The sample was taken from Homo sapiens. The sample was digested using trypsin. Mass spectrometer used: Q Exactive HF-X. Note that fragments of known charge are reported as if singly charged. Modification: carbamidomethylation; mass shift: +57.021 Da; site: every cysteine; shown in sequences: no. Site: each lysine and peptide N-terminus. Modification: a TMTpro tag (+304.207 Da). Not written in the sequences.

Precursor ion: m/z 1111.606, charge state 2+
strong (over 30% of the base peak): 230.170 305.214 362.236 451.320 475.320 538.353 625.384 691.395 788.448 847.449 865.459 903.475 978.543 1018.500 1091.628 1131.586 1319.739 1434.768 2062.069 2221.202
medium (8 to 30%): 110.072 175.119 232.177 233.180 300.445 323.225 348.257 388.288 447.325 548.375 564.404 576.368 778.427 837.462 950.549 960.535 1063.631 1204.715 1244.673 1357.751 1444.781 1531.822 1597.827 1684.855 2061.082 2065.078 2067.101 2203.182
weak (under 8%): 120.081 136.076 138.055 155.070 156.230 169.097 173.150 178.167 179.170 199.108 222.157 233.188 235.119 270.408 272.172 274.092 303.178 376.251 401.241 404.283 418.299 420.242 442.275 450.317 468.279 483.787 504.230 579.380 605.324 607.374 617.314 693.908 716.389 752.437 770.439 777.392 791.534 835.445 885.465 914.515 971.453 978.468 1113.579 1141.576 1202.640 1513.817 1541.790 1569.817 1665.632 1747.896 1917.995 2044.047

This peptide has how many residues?
It contains 15 residues.

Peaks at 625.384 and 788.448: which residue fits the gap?
Taking the difference yields 163.064, in agreement with tyrosine (Y), residue mass 163.063.

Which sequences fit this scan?
GLTDSSLLLDDYSSK, confident, 99%

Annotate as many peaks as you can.
| m/z | ion |
|---|---|
| 136.076 | immonium Y |
| 305.214 | cleaved tag |
| 362.236 | b1 |
| 401.241 | internal SSLL |
| 447.325 | a2 |
| 451.320 | y1 |
| 475.320 | b2 |
| 538.353 | y2 |
| 548.375 | a3 |
| 576.368 | b3 |
| 607.374 | y3-H2O |
| 625.384 | y3 |
| 691.395 | b4 |
| 770.439 | y4-H2O |
| 778.427 | b5 |
| 788.448 | y4 |
| 837.462 | a6 |
| 847.449 | b6-H2O |
| 865.459 | b6 |
| 885.465 | y5-H2O |
| 903.475 | y5 |
| 950.549 | a7 |
| 960.535 | b7-H2O |
| 978.543 | b7 |
| 1018.500 | y6 |
| 1063.631 | a8 |
| 1091.628 | b8 |
| 1113.579 | y7-H2O |
| 1131.586 | y7 |
| 1204.715 | b9 |
| 1244.673 | y8 |
| 1319.739 | b10 |
| 1357.751 | y9 |
| 1434.768 | b11 |
| 1444.781 | y10 |
| 1513.817 | y11-H2O |
| 1531.822 | y11 |
| 1597.827 | b12 |
| 1684.855 | b13 |
| 1747.896 | y13 |

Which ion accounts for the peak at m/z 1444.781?
m/z 1444.781 is due to y10, that is, the last 10 residues (SLLLDDYSSK), charge 1+.

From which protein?
Myomesin-1 (MYOM1, P52179), residues 97 to 111.

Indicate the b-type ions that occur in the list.
b1, b2, b3, b4, b5, b6, b7, b8, b9, b10, b11, b12 and b13.